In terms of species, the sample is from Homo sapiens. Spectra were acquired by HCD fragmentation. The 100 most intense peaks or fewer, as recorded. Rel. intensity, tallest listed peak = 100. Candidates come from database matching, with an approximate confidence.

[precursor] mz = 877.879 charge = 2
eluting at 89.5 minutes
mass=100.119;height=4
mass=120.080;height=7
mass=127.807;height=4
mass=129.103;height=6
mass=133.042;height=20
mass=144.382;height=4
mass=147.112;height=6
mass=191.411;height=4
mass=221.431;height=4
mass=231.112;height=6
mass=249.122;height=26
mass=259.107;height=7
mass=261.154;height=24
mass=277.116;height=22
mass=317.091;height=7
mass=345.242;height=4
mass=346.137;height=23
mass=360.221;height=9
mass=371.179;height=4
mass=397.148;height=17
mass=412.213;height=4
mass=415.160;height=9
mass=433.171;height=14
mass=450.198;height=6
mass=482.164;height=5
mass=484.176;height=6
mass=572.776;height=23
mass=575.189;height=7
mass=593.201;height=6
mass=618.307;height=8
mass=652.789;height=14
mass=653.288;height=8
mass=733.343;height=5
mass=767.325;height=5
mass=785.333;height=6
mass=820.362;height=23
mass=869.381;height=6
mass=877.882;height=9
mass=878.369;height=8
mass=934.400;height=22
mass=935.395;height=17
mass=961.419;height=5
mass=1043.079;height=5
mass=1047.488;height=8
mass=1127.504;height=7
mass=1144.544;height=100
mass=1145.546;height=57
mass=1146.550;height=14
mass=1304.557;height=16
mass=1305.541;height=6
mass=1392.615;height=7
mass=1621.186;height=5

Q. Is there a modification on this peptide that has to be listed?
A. Yes. To be listed: carbamidomethylation on C5.

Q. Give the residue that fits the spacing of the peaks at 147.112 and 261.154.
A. Spacing 114.042 -> asparagine (N), residue mass 114.043.

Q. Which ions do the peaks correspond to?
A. 120.080 (immonium F) | 129.103 (y1-H2O) | 133.042 (immonium C(cam)) | 147.112 (y1) | 249.122 (a2) | 259.107 (b2-H2O) | 261.154 (y2) | 277.116 (b2) | 346.137 (b3-H2O) | 360.221 (y3) | 412.213 (internal PLNS) | 433.171 (b4-H2O) | 482.164 (internal FSSC[+57.0215]) | 572.776 (y10++) | 593.201 (b5-H2O) | 618.307 (y5) | 652.789 (y11++) | 653.288 (y11++ isotope) | 733.343 (y6) | 820.362 (y7) | 934.400 (y8) | 935.395 (y8 isotope) | 1047.488 (y9) | 1127.504 (y10-NH3) | 1144.544 (y10) | 1145.546 (y10 isotope) | 1146.550 (y10 2nd isotope) | 1304.557 (y11)

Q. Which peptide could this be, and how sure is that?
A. EFSSC[+57.0215]PLNSDEEVNK
Confidence in the match: 99%

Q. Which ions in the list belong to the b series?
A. b2.

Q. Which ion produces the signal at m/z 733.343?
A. m/z: 733.343 | Ion: y6 | Description: the last 6 residues (DEEVNK), charge 1+

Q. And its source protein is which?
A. Ester hydrolase C11orf54 (C11orf54, Q9H0W9), residues 222 to 236.

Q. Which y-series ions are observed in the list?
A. y1, y2, y3, y5, y6, y7, y8, y9, y10 and y11.